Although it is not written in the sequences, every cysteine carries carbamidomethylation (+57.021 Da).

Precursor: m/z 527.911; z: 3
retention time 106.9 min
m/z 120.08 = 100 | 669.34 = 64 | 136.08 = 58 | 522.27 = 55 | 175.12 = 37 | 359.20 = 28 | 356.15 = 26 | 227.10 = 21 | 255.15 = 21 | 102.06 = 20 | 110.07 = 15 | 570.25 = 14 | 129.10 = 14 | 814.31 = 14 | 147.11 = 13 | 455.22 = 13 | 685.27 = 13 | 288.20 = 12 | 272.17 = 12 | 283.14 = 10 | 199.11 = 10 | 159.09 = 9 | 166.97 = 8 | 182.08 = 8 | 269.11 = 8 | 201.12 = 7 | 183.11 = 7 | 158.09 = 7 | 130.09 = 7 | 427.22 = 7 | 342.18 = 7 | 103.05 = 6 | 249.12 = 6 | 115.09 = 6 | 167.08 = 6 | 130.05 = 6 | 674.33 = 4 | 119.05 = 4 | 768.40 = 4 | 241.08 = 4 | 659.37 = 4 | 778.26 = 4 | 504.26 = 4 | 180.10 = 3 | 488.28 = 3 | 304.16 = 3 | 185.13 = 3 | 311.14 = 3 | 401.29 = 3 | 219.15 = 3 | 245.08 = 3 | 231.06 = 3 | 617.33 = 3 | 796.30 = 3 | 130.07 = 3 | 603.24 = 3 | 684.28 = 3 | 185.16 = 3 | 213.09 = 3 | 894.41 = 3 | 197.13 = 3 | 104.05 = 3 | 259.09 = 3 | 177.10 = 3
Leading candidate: PEEVDDEVFYSPR [0.99]
Modified residues: none
Molecular formula: C70H100N16O26
Calculated mass: 1580.6995 Da
Bonds covered: 11 of 12
Protein match: Ornithine transcarbamylase, mitochondrial (OTC, P00480)
Residues: 308-320
Protein's organism: Homo sapiens
Order not fixed by the main ion series: P1-E2
Ion assignments: 102.06 imm E | 120.08 imm F | 136.08 imm Y | 158.09 y1-NH3+ | 175.12 y1+ | 180.10 y3++ | 199.11 a2+ | 227.10 b2+ | 231.06 DD internal | 241.08 EE-H2O internal | 245.08 DE internal | 255.15 y2-NH3+ | 259.09 EE internal | 272.17 y2+ | 283.14 FY-CO internal | 311.14 FY internal | 342.18 y3-NH3+ | 356.15 b3+ | 359.20 y3+ | 427.22 a4+ | 455.22 b4+ | 504.26 y4-H2O+ | 522.27 y4+ | 570.25 b5+ | 669.34 y5+ | 685.27 b6+ | 796.30 b7-H2O+ | 814.31 b7+

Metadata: The analysed material came from Homo sapiens. Digestion protease: trypsin. Frag. method: HCD.